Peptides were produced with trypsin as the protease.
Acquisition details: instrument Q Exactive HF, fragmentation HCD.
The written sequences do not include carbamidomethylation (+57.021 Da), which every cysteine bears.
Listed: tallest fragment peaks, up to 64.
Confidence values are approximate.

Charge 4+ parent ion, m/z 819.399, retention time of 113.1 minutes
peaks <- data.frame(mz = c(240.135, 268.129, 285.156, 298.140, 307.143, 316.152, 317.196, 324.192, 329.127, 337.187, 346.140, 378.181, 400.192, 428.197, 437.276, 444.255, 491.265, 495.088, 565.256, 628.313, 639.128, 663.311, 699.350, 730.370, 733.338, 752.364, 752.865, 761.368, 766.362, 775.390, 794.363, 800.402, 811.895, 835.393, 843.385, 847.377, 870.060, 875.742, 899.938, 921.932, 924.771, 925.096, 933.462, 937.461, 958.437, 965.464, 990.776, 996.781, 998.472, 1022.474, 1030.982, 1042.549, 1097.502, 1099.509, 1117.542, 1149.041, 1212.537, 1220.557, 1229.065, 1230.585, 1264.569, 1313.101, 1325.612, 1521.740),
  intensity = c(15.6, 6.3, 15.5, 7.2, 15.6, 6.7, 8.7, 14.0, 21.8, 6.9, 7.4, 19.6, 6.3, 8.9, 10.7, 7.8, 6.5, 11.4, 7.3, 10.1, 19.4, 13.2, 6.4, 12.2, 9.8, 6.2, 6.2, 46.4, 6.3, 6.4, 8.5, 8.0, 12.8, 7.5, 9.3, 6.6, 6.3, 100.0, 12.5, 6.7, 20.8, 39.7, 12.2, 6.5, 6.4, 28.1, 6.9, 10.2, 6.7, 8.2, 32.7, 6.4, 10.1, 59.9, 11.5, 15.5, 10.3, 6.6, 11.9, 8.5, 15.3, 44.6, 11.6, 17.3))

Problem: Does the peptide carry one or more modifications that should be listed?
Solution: No modification to report.

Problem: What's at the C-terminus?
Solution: K = lysine.

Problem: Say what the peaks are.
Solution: y2 (307.143) | y3 (378.181) | y4 (491.265) | y5 (628.313) | y6 (699.350) | y7 (800.402) | y8 (937.461) | y9 (1097.502) | y10 (1212.537) | y11 (1325.612) | y11(2+) (663.311) | y13 (1521.740) | y13(2+) (761.368) | y14(2+) (811.895) | y16(2+) (921.932) | y18(2+) (1022.474) | y13-H2O(2+) (752.364) | y13-NH3(2+) (752.865) | b3-NH3 (324.192) | b4-NH3 (437.276)

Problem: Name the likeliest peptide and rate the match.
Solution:
#1 QVIIMNHPGQISNGYTPVLDCHTAHIACK (prob. 90%)

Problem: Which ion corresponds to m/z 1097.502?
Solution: What appears at m/z 1097.502 is y9, namely the last 9 residues (CHTAHIACK), charge 1+.